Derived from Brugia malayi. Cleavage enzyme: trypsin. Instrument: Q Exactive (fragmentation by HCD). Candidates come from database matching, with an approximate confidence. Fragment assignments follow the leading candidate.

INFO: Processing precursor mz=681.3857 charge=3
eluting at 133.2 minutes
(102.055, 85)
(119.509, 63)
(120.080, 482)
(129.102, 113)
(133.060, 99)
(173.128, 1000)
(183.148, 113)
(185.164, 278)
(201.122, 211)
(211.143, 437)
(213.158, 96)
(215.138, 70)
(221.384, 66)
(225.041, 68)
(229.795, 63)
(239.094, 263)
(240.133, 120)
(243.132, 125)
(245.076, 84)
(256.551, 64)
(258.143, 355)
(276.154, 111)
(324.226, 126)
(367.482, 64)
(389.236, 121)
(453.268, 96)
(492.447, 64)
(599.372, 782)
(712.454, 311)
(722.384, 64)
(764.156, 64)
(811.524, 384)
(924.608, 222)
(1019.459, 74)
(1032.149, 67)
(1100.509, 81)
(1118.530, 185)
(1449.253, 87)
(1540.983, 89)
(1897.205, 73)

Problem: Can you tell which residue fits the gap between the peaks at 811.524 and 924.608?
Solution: The spacing comes out at 113.084. That corresponds to leucine or isoleucine (L/I), residue mass 113.084.

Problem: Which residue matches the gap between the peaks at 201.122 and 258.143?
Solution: It works out to 57.021, which fits glycine (G) (residue mass 57.021).

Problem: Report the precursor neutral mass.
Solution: Taking the proton mass 1.00728 off the m/z and then multiplying by 3 gives 2041.135 Da.

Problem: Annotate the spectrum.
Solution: 276.154 = y2 +EK, 389.236 = y3 +L, 599.372 = y5 +PL, 712.454 = y6 +L, 811.524 = y7 +V, 924.608 = y8 +I, 201.122 = b2 +SI, 258.143 = b3 +G, 1019.459 = b10, 1118.530 = b11 +V, 129.102 = y1-H2O, 240.133 = b3-H2O, 173.128 = a2, 183.148 = int LP-CO, 185.164 = int VI-CO, 211.143 = int LP, 213.158 = int VI, 215.138 = int LE-CO, 243.132 = int LE, 245.076 = int DE, 324.226 = int LPL, 453.268 = int PLLE, 102.055 = immonium E, 120.080 = immonium F

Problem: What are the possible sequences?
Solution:
* SIGAFIDEEGVIVLPLLEK	0.99